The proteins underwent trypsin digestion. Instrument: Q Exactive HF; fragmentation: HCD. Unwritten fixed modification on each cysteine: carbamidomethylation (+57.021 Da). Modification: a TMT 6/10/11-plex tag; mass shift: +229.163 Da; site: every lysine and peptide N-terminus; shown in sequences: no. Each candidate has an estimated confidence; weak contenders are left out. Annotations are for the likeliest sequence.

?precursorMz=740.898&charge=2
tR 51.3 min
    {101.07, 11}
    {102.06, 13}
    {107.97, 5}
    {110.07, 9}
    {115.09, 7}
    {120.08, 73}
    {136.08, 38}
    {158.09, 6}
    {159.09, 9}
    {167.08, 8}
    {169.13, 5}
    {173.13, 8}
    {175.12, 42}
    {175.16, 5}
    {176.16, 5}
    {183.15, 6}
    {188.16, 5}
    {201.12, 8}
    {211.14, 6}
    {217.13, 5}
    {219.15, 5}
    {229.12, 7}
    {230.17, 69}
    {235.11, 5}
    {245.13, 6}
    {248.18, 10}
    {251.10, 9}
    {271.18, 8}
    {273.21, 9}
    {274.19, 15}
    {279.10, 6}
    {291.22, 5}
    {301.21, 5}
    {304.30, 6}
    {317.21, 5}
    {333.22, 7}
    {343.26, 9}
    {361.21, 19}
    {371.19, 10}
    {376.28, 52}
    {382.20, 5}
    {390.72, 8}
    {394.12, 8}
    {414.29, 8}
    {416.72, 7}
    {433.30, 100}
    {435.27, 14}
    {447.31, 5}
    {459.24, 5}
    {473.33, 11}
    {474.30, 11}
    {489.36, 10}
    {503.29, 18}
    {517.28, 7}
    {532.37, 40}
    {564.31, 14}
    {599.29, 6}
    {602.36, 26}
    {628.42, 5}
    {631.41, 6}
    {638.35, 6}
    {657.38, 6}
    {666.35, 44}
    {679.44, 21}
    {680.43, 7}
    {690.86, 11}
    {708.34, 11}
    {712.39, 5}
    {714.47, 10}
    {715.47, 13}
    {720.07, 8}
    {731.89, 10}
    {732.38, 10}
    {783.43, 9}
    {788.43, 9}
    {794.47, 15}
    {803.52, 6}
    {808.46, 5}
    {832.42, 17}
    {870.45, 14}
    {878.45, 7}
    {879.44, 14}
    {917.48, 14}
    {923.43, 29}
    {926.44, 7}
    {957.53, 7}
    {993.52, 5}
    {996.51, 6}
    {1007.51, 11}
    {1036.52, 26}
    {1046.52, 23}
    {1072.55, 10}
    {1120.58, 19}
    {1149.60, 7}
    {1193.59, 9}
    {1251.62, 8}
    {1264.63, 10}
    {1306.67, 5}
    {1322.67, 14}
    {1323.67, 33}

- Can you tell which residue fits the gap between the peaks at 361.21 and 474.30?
  The spacing comes out at 113.09. That corresponds to leucine or isoleucine (L/I), residue mass 113.08.

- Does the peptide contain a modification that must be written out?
  No, there is none to report.

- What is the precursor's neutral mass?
  The m/z less the proton mass (1.00728), all multiplied by 2, is 1479.781 Da.

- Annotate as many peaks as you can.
  175.12 y1 +R
435.27 y3 +FL
564.31 y4 +E
879.44 y6 +WE
1120.58 y8 +LQ
361.21 b1 +M
474.30 b2 +L
602.36 b3 +Q
788.43 b4 +W
917.48 b5 +E
1046.52 b6 +E
1193.59 b7 +F
1306.67 b8 +L
158.09 y1-NH3
271.18 y2-NH3
333.22 a1
731.89 precursor-H2O++
732.38 precursor-NH3++
101.07 imm(Q)
102.06 imm(E)
120.08 imm(F)
159.09 imm(W)
230.17 whole tag

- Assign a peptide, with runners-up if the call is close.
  {"MLQWEEFLR": "firm"}